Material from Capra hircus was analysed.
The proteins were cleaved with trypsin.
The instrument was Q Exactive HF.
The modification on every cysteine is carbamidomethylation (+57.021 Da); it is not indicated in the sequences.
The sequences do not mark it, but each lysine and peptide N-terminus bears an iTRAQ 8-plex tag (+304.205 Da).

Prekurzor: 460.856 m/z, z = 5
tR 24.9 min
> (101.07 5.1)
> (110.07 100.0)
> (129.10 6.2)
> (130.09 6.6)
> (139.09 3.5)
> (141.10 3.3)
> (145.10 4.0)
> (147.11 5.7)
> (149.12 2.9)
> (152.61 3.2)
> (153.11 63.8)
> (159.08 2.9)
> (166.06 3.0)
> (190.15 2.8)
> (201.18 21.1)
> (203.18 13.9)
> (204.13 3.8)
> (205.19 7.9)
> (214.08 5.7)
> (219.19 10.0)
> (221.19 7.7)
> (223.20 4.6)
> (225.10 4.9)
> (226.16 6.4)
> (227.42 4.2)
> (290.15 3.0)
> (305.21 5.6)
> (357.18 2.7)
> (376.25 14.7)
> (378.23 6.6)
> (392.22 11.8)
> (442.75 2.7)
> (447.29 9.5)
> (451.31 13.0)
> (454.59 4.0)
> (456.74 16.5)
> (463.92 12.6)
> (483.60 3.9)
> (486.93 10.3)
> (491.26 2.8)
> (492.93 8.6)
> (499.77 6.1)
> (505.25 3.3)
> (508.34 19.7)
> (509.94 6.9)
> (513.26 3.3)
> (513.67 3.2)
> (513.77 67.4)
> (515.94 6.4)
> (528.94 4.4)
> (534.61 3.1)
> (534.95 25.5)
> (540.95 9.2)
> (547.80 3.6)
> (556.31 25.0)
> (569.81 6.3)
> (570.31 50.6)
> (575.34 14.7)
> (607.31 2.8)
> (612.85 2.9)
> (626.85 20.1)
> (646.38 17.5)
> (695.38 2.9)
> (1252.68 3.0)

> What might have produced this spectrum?
1. AAQAHENIIHSSGATGK: 0.99

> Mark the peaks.
101.07 Imm-Q | 110.07 Imm-H | 159.08 internal TG | 225.10 internal HS | 226.16 y1++ | 376.25 b1+ | 392.22 b5++ | 447.29 b2+ | 451.31 y1+ | 456.74 b6++ | 463.92 b10+++ | 492.93 b11+++ | 505.25 b7-NH3++ | 508.34 y2+ | 513.77 b7++ | 540.95 b13+++ | 570.31 b8++ | 575.34 b3+ | 626.85 b9++ | 646.38 b4+ | 695.38 b10++

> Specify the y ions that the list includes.
y1 and y2.

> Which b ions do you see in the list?
b1, b2, b3, b4, b5, b6, b7, b8, b9, b10, b11 and b13.

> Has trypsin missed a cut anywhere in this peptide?
The peptide contains none.